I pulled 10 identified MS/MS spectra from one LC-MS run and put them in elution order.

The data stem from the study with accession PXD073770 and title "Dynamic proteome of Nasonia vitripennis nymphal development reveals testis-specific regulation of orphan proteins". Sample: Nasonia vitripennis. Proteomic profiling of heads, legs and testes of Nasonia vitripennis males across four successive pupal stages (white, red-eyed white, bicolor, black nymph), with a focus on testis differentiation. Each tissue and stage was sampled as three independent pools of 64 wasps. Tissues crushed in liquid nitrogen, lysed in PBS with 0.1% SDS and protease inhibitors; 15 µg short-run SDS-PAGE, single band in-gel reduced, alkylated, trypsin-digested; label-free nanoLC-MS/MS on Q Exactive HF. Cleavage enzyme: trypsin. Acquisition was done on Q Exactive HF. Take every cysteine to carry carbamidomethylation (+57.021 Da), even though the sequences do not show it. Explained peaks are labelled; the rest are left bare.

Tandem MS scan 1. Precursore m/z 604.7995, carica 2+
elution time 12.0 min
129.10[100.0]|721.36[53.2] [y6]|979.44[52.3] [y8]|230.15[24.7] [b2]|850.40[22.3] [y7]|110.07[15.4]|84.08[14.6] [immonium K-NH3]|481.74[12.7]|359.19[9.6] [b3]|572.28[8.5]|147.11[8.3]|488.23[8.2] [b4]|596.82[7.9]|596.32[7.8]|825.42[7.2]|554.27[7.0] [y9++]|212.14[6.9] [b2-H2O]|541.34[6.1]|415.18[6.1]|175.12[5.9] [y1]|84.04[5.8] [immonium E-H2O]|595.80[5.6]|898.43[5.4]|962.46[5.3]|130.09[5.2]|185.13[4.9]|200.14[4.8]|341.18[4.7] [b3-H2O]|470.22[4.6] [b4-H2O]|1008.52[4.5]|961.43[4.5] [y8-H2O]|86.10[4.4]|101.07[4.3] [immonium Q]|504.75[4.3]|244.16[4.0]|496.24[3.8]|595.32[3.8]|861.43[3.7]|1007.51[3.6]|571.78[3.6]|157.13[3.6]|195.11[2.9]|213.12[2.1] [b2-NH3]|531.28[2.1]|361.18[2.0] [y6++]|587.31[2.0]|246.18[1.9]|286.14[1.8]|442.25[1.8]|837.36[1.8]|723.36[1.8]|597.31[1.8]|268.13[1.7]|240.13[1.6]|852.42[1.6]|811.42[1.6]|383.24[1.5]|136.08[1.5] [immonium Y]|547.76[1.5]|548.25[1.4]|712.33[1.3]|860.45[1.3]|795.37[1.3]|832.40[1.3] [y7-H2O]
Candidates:
- TKEEPQASYR (confident, 99%)
Monoisotopic mass: 1207.5833 Da; Share of listed intensity explained: 45%; Cleavages seen: 5 of 9; Protein: Transferrin (A0A7M7QMN1); Location: 107-116

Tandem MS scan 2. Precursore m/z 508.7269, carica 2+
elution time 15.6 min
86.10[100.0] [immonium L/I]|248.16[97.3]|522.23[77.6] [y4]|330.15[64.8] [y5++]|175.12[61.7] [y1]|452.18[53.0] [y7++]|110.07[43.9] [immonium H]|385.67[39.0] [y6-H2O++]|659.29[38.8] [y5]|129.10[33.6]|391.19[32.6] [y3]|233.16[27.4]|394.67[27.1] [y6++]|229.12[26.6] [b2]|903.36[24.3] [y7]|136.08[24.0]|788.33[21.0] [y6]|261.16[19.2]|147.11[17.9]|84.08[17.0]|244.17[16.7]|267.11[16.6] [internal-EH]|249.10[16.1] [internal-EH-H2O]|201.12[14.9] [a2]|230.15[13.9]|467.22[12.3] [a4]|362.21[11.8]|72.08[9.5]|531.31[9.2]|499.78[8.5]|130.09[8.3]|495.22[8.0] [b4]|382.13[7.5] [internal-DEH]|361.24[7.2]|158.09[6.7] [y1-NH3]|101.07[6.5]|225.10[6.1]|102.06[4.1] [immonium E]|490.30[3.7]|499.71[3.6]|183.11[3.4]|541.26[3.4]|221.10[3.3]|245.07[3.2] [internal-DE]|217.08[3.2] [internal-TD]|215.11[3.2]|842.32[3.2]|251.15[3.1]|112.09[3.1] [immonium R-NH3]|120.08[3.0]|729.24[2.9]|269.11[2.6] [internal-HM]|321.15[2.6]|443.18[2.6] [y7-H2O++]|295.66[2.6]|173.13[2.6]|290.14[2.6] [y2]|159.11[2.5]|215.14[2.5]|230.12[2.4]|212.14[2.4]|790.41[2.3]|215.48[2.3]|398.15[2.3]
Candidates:
- IDEHMTDR (confident, 99%)
Monoisotopic mass: 1015.4393 Da; Share of listed intensity explained: 65%; Cleavages seen: 7 of 7

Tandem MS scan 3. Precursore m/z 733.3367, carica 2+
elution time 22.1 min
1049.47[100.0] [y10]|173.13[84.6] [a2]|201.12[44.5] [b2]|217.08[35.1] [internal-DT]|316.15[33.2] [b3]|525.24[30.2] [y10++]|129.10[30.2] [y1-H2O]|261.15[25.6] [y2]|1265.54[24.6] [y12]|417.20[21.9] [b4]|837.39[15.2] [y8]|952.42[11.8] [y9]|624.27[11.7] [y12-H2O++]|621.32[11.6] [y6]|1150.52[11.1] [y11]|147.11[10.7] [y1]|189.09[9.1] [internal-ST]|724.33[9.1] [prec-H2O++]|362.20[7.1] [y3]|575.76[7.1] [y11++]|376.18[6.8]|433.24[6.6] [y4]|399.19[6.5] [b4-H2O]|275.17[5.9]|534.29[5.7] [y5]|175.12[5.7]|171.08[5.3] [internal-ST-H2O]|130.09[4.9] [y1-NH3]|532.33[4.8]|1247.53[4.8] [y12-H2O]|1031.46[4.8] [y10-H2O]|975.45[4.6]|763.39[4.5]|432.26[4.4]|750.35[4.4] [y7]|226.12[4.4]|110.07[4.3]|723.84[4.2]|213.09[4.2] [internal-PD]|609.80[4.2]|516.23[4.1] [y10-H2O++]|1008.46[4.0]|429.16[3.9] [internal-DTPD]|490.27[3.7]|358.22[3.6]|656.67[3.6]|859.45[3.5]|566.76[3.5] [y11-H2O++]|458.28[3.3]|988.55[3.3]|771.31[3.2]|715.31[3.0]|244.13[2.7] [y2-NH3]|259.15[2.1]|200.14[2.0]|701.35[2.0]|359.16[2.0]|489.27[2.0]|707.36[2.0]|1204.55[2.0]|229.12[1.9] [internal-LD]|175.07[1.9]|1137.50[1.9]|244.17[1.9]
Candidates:
- SLDTPDSESTATNK (confident, 99%)
Monoisotopic mass: 1464.6580 Da; Share of listed intensity explained: 85%; Cleavages seen: 12 of 13

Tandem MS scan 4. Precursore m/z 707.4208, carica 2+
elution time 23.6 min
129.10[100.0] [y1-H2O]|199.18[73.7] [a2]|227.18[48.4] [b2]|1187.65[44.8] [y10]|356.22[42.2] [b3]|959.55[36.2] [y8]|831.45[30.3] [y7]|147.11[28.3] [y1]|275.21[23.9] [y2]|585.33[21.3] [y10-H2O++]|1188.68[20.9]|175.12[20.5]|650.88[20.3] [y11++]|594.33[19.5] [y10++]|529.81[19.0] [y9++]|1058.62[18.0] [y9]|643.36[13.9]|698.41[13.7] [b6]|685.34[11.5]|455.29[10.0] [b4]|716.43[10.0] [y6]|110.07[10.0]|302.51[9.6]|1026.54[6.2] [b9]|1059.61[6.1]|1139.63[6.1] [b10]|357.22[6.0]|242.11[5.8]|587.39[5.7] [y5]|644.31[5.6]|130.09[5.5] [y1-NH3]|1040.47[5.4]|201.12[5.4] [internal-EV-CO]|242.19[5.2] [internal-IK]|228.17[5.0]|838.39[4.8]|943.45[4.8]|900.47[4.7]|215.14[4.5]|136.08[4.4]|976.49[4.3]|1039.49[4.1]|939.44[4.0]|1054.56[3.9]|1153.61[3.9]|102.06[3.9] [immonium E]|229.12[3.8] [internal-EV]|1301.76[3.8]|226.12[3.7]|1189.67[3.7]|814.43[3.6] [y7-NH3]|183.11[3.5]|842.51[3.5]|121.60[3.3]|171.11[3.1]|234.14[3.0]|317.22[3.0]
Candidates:
- IIEVKDEAQIKK (confident, 99%)
Monoisotopic mass: 1412.8239 Da; Share of listed intensity explained: 76%; Cleavages seen: 10 of 11

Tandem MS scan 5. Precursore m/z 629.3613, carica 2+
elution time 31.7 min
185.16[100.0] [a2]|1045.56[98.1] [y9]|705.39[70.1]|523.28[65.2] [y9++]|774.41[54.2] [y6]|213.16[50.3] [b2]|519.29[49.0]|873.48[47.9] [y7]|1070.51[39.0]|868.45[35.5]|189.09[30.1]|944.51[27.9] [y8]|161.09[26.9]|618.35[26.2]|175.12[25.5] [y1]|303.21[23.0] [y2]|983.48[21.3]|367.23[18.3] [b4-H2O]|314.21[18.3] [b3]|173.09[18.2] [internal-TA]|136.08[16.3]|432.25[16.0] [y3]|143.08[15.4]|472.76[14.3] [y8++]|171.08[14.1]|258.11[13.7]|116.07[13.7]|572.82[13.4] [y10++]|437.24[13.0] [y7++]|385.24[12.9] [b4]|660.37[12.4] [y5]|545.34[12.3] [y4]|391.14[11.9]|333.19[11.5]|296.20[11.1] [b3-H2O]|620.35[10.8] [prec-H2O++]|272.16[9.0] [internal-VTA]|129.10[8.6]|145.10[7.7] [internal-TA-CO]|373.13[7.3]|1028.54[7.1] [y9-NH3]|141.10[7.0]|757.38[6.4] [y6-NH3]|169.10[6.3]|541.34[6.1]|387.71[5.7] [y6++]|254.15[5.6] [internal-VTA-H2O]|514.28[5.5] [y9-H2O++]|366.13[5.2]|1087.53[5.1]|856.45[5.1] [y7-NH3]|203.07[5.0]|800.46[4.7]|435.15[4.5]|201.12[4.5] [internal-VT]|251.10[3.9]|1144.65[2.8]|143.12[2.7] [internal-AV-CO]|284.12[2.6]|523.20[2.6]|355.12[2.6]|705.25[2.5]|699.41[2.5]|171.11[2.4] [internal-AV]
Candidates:
- LVTAVNDIEKR (confident, 99%)
Monoisotopic mass: 1256.7089 Da; Share of listed intensity explained: 60%; Cleavages seen: 10 of 10
Likely co-fragmented peptide: STSDYSVSVSAR (2+), giving b2 = 189.09, y3 = 333.19, b4 = 391.14, y5 = 519.29, y6 = 618.35, y7 = 705.39, y8 = 868.45, y9 = 983.48, y10 = 1070.51

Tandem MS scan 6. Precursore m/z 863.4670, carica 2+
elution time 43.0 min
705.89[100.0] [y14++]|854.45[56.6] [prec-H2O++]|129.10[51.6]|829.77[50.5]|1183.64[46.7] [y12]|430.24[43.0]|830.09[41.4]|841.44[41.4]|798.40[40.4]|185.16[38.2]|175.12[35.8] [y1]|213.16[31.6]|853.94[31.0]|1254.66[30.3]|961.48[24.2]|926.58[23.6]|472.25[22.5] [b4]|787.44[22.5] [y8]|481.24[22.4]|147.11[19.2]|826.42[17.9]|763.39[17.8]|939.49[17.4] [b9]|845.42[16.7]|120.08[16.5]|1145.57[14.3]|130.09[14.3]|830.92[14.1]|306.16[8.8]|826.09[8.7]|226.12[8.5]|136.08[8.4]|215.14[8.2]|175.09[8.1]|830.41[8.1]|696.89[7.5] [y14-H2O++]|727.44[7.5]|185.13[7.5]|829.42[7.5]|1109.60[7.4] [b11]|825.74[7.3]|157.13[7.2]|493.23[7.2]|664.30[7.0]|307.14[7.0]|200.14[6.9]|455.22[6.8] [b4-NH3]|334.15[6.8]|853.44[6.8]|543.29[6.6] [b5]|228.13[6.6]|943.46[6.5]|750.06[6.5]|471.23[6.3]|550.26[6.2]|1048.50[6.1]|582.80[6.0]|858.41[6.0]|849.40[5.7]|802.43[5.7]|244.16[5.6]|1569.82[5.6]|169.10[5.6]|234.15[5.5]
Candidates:
- VTDRAPAVEAVNLTGGR (fairly confident, 90%)
Monoisotopic mass: 1724.9169 Da; Share of listed intensity explained: 29%; Cleavages seen: 6 of 16; Protein: Microtubule-actin cross-linking factor 1 (A0A7M7Q4I4); Location: 1240-1256

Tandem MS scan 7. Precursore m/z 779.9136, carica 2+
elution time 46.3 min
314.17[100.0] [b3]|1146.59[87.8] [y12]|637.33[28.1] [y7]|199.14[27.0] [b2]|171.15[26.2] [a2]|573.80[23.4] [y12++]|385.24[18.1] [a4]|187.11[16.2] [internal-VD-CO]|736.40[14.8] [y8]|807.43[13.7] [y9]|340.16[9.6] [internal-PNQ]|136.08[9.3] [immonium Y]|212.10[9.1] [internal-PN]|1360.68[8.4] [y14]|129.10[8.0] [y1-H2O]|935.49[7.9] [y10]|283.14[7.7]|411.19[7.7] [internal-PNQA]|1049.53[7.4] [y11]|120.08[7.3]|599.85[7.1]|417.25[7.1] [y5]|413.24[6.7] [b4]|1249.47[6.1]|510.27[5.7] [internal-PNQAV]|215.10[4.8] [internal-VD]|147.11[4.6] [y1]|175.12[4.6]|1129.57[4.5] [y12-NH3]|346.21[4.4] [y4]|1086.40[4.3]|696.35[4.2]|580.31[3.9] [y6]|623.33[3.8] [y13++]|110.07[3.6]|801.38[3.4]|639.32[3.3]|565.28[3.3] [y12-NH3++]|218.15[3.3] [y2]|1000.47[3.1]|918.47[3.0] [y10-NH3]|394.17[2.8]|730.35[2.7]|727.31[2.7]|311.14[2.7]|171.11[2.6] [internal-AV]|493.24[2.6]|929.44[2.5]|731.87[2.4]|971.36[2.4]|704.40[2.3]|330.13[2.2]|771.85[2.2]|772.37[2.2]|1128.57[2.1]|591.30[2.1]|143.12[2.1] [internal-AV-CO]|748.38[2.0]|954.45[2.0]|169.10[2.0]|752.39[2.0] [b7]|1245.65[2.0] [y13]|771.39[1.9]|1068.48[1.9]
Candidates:
- VVDVPNQAVGYAGAAK (confident, 99%)
Monoisotopic mass: 1557.8151 Da; Share of listed intensity explained: 83%; Cleavages seen: 13 of 15; Protein: NADH-ubiquinone oxidoreductase 9 kDa subunit (100119306, A0A7M7G6E2); Location: 51-66

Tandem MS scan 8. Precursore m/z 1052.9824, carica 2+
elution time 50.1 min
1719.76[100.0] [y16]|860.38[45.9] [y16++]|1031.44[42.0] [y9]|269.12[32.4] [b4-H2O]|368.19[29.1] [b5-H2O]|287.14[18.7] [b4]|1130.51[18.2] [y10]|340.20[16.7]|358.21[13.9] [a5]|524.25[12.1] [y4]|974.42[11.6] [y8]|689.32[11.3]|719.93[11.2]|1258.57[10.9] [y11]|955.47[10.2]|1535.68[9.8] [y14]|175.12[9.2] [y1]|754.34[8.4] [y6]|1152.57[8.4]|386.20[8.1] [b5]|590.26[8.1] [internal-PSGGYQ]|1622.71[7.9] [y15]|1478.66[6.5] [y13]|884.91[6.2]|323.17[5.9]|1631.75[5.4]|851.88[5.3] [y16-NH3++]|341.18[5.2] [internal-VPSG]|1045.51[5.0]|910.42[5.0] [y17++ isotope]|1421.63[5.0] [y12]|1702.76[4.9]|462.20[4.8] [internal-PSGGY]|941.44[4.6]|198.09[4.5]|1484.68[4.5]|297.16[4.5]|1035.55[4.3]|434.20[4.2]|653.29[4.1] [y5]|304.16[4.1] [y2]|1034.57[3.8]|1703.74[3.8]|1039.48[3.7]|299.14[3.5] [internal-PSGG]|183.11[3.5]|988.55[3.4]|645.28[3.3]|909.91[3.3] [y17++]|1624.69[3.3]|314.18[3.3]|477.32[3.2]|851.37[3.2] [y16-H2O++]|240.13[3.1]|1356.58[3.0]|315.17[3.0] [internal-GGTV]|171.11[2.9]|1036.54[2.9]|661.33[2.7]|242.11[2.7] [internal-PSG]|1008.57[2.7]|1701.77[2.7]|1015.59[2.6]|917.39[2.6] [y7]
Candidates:
- AGGTVPSGGYQVGGYTEGYER (confident, 99%)
Monoisotopic mass: 2103.9498 Da; Share of listed intensity explained: 73%; Cleavages seen: 16 of 20

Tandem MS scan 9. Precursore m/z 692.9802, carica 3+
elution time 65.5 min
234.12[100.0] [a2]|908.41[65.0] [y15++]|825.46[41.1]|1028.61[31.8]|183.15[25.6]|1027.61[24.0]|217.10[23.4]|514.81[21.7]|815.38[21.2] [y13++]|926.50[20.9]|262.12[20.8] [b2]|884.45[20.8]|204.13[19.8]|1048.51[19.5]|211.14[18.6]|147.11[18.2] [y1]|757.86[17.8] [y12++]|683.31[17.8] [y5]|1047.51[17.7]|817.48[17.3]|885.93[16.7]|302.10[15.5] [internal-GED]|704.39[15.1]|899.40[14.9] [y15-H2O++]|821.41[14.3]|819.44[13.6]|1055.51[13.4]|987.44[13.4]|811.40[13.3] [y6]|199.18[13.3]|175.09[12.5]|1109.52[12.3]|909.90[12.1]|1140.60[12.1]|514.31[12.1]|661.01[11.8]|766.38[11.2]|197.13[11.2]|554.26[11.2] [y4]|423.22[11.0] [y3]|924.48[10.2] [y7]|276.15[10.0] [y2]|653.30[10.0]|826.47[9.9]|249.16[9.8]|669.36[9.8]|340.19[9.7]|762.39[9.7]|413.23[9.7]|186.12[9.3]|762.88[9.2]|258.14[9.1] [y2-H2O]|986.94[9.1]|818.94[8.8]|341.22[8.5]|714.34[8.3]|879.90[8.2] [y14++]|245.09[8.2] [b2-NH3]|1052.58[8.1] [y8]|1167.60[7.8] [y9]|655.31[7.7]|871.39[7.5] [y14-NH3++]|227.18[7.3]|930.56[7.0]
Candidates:
- NFGEDMTDDKLKEMFEK (confident, 99%)
Monoisotopic mass: 2075.9180 Da; Share of listed intensity explained: 38%; Cleavages seen: 13 of 16; Protein: Polyadenylate-binding protein (100113726, A0A7M7J6Q0); Location: 198-214

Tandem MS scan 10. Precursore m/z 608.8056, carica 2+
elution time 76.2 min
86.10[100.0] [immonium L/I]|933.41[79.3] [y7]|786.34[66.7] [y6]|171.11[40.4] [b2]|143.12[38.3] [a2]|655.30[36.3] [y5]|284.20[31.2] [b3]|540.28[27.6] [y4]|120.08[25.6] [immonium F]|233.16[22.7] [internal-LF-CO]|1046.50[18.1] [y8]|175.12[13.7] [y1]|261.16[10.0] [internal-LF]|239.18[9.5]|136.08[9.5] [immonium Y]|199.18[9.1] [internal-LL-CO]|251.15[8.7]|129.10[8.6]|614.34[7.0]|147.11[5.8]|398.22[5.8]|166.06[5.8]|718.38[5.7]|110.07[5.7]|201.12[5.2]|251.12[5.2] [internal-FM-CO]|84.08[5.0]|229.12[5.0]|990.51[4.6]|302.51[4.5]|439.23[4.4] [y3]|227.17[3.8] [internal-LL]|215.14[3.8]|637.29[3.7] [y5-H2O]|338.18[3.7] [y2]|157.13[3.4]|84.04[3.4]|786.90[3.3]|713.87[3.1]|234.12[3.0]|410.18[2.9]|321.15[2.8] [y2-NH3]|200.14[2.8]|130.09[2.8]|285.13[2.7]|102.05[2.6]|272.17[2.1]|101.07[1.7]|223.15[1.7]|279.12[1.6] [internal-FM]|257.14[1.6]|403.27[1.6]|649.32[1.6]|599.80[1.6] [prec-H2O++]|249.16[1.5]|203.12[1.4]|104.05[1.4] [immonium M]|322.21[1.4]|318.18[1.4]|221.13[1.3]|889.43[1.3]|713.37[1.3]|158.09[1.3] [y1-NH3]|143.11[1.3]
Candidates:
- GLLFMDTTYR (confident, 99%)
Monoisotopic mass: 1215.5958 Da; Share of listed intensity explained: 80%; Cleavages seen: 8 of 9; Protein: Pyruvate carboxylase (100115516, A0A7M7TEM9); Location: 580-589